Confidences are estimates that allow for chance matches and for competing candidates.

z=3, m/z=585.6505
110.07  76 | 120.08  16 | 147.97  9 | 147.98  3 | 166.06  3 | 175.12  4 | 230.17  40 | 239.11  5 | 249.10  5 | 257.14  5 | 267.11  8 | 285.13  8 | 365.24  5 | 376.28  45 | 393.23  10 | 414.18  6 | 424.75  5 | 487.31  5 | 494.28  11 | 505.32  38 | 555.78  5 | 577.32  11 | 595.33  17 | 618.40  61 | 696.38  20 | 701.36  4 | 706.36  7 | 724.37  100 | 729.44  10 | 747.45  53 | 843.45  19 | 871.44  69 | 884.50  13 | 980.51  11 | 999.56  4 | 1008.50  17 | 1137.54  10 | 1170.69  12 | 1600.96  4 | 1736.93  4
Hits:
* [+229.1629]-YTTEFHELEK[+229.1629] (confidence 0.99)
Monoisotopic mass: 1753.9292 Da
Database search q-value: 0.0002
Protein: Wee1-like protein kinase 2 (WEE1, A0A8C0MJT1)
Protein positions: 296-305
Protein's organism: Canis lupus
Order not fixed by the main ion series: none
Ions assigned:
b4	724.37
imm H	110.07
b5	871.44
y3	618.40
y4	747.45
y1	376.28
tag ion	230.17
y2	505.32
a4	696.38
a5	843.45
b6	1008.50
b3	595.33
imm F	120.08
y5	884.50
a6	980.51
b3-H2O	577.32
b2	494.28
b7	1137.54
y4-H2O	729.44
b1	393.23
internal HE	267.11
internal FH	285.13
b4-H2O	706.36
internal EFH	414.18
y2-H2O	487.31
internal HE-CO	239.11
internal HE-H2O	249.10
internal FH-CO	257.14
a1	365.24

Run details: The sample analysed here came from Canis lupus familiaris. The sample: strain: MDCK-II. Digestion protease: trypsin. Measured on Orbitrap Fusion Lumos.